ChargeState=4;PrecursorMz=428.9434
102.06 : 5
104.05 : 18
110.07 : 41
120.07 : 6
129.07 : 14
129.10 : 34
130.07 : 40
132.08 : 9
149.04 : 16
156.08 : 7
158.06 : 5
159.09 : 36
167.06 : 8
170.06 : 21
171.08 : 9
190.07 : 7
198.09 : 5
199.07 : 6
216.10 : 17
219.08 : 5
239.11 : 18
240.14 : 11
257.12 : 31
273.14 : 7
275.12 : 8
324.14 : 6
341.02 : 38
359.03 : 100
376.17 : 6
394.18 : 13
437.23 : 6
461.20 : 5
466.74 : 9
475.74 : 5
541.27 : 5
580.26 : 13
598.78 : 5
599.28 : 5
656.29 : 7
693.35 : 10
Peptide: TNWDDMEKIWHHT
ID confidence: high
Modified residues: none
Molecular formula: C76H105N21O23S
Calculated mass: 1711.7413 Da
Bond coverage: 10 of 12
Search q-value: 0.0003
Precursor neutral mass: 1711.744 Da
Annotated peaks: 102.06 [y(1)-H2O] | 104.05 [Imm-M] | 110.07 [Imm-H] | 120.07 [y(1)] | 129.07 [y(2)++] | 159.09 [Imm-W] | 198.09 [b(2)-H2O] | 199.07 [b(2)-NH3] | 216.10 [b(2)] | 239.11 [y(2)-H2O] | 257.12 [y(2)] | 275.12 [internal HH] | 324.14 [internal WH] | 376.17 [y(3)-H2O] | 394.18 [y(3)] | 437.23 [internal IWH] | 461.20 [internal WHH] | 466.74 [y(7)-H2O++] | 475.74 [y(7)++] | 541.27 [y(8)++] | 580.26 [y(4)] | 598.78 [y(9)++] | 656.29 [y(10)++] | 693.35 [y(5)]

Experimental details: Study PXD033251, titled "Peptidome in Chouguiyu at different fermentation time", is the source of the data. The sample was obtained from Siniperca chuatsi. Sample conditions: material: fermented fish (Chouguiyu); treatment: spontaneous fermentation; time: 8 days fermentation; extract: peptide extract (0.01 M HCl, ethanol deproteinised). Digestion protocol: none (no protease). Precursors were fragmented using HCD; instrument: Q Exactive HF.